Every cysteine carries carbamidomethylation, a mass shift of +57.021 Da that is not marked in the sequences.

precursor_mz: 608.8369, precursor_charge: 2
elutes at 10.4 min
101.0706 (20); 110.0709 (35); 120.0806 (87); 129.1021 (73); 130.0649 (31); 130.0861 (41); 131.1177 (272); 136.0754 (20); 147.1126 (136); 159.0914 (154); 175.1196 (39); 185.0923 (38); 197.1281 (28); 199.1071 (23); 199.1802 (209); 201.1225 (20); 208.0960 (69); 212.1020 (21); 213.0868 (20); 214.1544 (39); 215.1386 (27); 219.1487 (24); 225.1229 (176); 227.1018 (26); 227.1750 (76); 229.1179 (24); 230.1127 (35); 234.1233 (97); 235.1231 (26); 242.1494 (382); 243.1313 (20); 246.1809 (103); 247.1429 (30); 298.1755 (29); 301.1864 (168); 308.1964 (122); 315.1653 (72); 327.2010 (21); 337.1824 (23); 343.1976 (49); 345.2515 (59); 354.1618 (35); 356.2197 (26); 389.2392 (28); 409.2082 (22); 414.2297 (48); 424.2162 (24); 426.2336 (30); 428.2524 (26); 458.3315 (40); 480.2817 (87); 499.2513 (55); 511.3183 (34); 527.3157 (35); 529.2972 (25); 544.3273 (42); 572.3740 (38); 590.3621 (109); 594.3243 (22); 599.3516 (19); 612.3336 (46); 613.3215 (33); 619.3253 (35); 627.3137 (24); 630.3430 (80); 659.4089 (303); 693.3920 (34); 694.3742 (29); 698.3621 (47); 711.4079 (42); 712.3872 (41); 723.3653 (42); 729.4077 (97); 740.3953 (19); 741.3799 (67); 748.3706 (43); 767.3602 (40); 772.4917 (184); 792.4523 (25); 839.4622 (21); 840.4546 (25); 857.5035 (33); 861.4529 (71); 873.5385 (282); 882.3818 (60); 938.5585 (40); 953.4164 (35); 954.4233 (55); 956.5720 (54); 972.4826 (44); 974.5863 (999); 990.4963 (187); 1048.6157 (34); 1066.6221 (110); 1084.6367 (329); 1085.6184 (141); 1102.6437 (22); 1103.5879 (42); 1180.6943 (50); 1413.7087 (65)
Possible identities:
1. IIELETEIEK [0.90]
Formula: C54H93N11O20
Monoisotopic mass: 1215.6598 Da
Explained intensity: 13%
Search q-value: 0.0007
Precursor neutral mass: 1215.659 Da
Residues whose order the peaks leave open: T6-E7, I8-E9
Peaks accounted for:
mz,ion
147.1126,y1+
389.2392,y3+
619.3253,y5+
748.3706,y6+
861.4529,y7+
990.4963,y8+
1103.5879,y9+
227.1750,b2+
356.2197,b3+
129.1021,y1-H2O+
130.0861,y1-NH3+
972.4826,y8-H2O+
199.1802,a2+
Apparently also in the isolation window: IQTTLSNLVVK [z=2] - b2+ 242.1494, y2+ 246.1809, b3+ 343.1976, y3+ 345.2515, y4+ 458.3315, y5+ 572.3740, y6+ 659.4089, y7+ 772.4917, y8+ 873.5385, y9+ 974.5863, y10+ 1102.6437

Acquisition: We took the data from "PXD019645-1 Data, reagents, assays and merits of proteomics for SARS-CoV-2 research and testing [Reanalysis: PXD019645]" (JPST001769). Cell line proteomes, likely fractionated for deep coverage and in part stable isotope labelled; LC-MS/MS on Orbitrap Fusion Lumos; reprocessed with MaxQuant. Enzyme: trypsin. The instrument used was Orbitrap Fusion Lumos.